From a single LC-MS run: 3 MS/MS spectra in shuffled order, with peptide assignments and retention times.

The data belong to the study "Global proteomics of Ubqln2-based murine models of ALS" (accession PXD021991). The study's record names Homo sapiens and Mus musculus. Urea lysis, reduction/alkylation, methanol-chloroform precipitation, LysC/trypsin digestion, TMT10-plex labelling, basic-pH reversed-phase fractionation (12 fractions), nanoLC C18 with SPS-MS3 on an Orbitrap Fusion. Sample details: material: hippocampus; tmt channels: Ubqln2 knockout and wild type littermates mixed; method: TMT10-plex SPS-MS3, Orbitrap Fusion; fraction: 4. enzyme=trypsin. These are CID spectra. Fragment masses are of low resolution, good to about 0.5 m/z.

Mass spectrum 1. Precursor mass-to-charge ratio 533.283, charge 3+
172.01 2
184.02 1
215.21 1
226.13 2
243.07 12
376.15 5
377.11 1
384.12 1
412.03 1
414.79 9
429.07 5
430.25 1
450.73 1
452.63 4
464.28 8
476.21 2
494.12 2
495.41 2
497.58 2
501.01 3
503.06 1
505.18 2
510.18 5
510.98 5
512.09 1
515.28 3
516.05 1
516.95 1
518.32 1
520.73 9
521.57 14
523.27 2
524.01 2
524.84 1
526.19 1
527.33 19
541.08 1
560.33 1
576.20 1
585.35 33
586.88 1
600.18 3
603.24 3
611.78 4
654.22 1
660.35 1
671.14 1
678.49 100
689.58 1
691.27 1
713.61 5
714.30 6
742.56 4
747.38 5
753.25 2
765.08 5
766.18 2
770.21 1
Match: NGAWEIVHWEK(+229.16) (0.99)
Peak identities:
b2+	172.01
b3+	243.07
y1+	376.15
y1+ 13C	377.11
y4++	414.79
b4+	429.07
b4+ 13C	430.25
y5++	464.28
y6++	520.73
precursor-H2O+++	527.33
y7++	585.35
b10++	611.78
y8++	678.49
y10++	742.56
tR = 111.5 min

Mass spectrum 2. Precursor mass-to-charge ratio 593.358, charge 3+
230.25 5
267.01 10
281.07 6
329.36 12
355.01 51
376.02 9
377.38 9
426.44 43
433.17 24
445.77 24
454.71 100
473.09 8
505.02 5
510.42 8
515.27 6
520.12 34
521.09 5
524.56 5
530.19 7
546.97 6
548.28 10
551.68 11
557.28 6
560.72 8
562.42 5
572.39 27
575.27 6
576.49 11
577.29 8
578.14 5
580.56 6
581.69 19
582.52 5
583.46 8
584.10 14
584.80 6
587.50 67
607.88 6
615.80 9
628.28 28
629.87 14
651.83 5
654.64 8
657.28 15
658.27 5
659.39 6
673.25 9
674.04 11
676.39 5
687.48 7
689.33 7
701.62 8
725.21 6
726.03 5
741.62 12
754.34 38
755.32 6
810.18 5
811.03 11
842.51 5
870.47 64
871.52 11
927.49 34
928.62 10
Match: (+229.16)-VSVLLEGPPHSGK(+229.16) (0.99)
Peak identities:
y6++	426.44
y2+	433.17
y7-H2O++	445.77
y7++	454.71
b3+	515.27
y3+	520.12
y3+ 13C	521.09
precursor-H2O+++	587.50
b4+	628.28
b10++	629.87
y4+	657.28
y4+ 13C	658.27
y5+	754.34
y5+ 13C	755.32
b6+	870.47
b6+ 13C	871.52
b7+	927.49
b7+ 13C	928.62
tR = 103.7 min

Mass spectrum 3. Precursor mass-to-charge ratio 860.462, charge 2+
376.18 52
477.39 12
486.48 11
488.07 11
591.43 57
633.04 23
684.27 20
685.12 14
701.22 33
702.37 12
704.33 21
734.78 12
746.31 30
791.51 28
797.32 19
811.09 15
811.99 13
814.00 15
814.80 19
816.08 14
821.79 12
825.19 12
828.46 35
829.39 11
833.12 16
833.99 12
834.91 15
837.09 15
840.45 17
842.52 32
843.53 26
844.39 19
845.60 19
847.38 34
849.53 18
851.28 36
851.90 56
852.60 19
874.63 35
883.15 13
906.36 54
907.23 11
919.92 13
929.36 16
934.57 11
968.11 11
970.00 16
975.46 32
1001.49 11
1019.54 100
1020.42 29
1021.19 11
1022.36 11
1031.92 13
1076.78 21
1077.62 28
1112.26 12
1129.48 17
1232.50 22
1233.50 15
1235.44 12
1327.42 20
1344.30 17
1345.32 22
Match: NMELNVLDSLNTK(+229.16) (0.99)
Peak identities:
y1+	376.18
y2+	477.39
b4+	488.07
y3+	591.43
b6-NH3+	684.27
b6+	701.22
b6+ 13C	702.37
y4+	704.33
y5+	791.51
b7-NH3+	797.32
precursor-H2O++	851.28
y6+	906.36
y6+ 13C	907.23
b8+	929.36
y7-H2O+	1001.49
y7+	1019.54
y7+ 13C	1020.42
b10+	1129.48
y9+	1232.50
y9+ 13C	1233.50
b12-NH3+	1327.42
tR = 138.0 min